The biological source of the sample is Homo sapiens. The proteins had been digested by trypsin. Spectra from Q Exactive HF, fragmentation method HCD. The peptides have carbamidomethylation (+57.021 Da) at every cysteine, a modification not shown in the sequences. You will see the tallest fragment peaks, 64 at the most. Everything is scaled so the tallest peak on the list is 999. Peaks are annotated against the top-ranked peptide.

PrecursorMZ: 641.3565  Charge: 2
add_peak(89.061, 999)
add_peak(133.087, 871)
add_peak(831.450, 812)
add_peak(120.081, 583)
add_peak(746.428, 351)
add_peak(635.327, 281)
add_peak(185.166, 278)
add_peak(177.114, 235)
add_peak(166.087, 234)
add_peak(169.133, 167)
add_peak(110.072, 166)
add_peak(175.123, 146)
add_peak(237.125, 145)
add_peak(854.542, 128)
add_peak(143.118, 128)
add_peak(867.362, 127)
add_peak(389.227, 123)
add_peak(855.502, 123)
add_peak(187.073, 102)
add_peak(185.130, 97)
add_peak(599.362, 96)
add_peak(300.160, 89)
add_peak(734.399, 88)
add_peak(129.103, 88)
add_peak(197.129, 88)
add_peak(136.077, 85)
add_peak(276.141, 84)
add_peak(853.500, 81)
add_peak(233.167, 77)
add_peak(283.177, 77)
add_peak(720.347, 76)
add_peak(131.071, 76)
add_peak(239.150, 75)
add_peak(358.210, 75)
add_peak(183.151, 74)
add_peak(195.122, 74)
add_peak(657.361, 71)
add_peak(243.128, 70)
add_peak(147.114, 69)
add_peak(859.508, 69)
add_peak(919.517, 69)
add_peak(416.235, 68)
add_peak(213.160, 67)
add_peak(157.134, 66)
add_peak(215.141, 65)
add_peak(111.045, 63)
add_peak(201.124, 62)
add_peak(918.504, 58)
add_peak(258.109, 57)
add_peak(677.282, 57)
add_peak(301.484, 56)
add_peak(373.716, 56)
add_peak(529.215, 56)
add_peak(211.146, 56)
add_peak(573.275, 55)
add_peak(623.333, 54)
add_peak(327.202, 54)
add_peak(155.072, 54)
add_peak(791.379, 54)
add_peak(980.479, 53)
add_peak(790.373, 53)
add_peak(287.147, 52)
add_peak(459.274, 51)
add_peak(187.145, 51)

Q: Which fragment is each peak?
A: 166.09 y1 +F, 237.13 y2 +A, 276.14 b2 +M[+15.9949]K, 389.23 b3 +L, 599.36 b5 +PI, 746.43 b6 +F, 373.72 b6 2+, 859.51 b7 +I, 120.08 Imm-F

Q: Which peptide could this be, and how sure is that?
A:
1. M[+15.9949]KLPIFIADAF [99%]

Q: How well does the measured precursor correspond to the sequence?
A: m/z (calc) = 641.3492; error = +11.4 ppm.

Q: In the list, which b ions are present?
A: b2, b3, b5, b6 and b7.